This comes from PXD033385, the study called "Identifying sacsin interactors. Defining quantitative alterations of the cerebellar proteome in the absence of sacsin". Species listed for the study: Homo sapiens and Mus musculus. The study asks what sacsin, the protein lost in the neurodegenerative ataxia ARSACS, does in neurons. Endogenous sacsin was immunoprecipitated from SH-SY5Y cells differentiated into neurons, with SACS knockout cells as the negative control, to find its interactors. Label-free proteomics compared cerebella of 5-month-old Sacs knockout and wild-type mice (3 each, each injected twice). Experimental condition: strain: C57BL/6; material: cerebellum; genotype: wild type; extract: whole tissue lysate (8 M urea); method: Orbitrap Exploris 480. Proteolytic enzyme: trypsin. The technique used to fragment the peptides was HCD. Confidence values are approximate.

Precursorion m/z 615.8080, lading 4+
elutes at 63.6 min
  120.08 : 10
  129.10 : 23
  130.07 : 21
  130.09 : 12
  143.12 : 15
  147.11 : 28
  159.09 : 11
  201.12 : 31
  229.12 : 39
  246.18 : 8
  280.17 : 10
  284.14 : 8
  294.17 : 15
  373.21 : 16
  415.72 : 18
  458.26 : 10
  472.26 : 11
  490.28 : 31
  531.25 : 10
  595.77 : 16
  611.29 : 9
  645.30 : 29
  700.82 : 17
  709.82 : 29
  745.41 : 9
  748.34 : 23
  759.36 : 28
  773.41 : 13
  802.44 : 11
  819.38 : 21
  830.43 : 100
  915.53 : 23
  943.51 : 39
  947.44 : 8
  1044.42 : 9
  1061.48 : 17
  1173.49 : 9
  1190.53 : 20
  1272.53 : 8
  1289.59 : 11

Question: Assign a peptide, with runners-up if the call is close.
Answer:
1. GRLYPWGIVEVENQAHCDFVK - very strong

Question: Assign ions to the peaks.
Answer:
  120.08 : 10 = imm F
  129.10 : 23 = y1-H2O
  130.07 : 21 = ?
  130.09 : 12 = y1-NH3
  143.12 : 15 = ?
  147.11 : 28 = y1
  159.09 : 11 = imm W
  201.12 : 31 = internal VE-CO
  229.12 : 39 = internal VE
  246.18 : 8 = y2
  280.17 : 10 = ?
  284.14 : 8 = internal PW
  294.17 : 15 = b5^2
  373.21 : 16 = ?
  415.72 : 18 = b7^2
  458.26 : 10 = ?
  472.26 : 11 = b8^2
  490.28 : 31 = b4
  531.25 : 10 = y9^2
  595.77 : 16 = y10^2
  611.29 : 9 = y5
  645.30 : 29 = y11^2
  700.82 : 17 = y12-H2O^2
  709.82 : 29 = y12^2
  745.41 : 9 = a6
  748.34 : 23 = y6
  759.36 : 28 = y13^2
  773.41 : 13 = b6
  802.44 : 11 = a7
  819.38 : 21 = y7
  830.43 : 100 = b7
  915.53 : 23 = ?
  943.51 : 39 = b8
  947.44 : 8 = y8
  1044.42 : 9 = ?
  1061.48 : 17 = y9
  1173.49 : 9 = ?
  1190.53 : 20 = y10
  1272.53 : 8 = ?
  1289.59 : 11 = y11